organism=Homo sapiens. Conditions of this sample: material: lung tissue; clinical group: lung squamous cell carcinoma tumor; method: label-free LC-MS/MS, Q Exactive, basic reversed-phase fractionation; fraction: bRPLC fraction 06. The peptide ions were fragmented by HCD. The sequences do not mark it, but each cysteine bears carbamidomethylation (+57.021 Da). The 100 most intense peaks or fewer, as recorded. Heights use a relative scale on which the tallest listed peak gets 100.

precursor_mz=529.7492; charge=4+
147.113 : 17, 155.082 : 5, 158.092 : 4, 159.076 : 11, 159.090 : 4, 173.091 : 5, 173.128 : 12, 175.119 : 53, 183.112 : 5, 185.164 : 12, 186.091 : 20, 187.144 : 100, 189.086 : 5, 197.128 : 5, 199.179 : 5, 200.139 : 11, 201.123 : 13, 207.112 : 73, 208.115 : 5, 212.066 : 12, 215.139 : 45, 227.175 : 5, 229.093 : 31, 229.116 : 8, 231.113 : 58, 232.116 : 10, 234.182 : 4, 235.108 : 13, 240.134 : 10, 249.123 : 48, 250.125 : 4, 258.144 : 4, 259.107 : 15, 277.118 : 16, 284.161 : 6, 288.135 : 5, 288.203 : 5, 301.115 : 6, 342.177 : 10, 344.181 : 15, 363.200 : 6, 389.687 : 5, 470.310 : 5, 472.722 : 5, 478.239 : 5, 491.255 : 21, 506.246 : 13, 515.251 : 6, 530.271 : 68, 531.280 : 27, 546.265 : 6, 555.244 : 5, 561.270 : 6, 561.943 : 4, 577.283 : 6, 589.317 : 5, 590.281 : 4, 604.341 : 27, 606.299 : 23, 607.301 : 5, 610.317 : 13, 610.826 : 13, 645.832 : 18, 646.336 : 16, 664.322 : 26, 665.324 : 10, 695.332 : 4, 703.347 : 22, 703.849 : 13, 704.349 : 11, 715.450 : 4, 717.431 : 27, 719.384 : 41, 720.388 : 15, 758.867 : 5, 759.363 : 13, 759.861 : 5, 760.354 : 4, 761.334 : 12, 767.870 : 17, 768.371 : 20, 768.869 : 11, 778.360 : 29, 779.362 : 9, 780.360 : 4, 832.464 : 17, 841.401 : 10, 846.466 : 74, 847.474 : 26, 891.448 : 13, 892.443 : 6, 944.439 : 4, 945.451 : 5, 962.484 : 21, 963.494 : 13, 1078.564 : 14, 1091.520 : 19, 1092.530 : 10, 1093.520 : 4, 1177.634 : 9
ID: EFASFEDAKEALNSCNKR
Assignment confidence: high, 99%
Modifications: only the fixed ones | Error: -0.7 ppm | Explained intensity: 34% | From protein: Nucleolin (NCL, P19338) | Neutral mass: 2114.968 Da
Identified fragments: [(175.119, "y1+ +R"), (577.283, "y4+ +CNK"), (664.322, "y5+ +S"), (778.360, "y6+ +N"), (389.687, "y6++"), (891.448, "y7+ +L"), (962.484, "y8+ +A"), (1091.520, "y9+ +E"), (546.265, "y9++"), (610.317, "y10++ +K"), (645.832, "y11++ +A"), (703.347, "y12++ +D"), (767.870, "y13++ +E"), (841.401, "y14++ +F"), (561.270, "y14+++"), (590.281, "y15+++ +S"), (277.118, "b2+ +EF"), (158.092, "y1-NH3+"), (760.354, "y6-H2O+"), (761.334, "y6-NH3+"), (945.451, "y8-NH3+"), (758.867, "y13-H2O++"), (759.363, "y13-NH3++"), (259.107, "b2-H2O+"), (249.123, "a2+"), (250.125, "a2+ 13C"), (646.336, "y11++ 13C"), (665.324, "y5+ 13C"), (703.849, "y12++ 13C"), (704.349, "y12++ 13C2"), (759.861, "y13-NH3++ 13C"), (768.371, "y13++ 13C"), (768.869, "y13++ 13C2"), (779.362, "y6+ 13C"), (780.360, "y6+ 13C2"), (892.443, "y7+ 13C"), (963.494, "y8+ 13C"), (1092.530, "y9+ 13C")]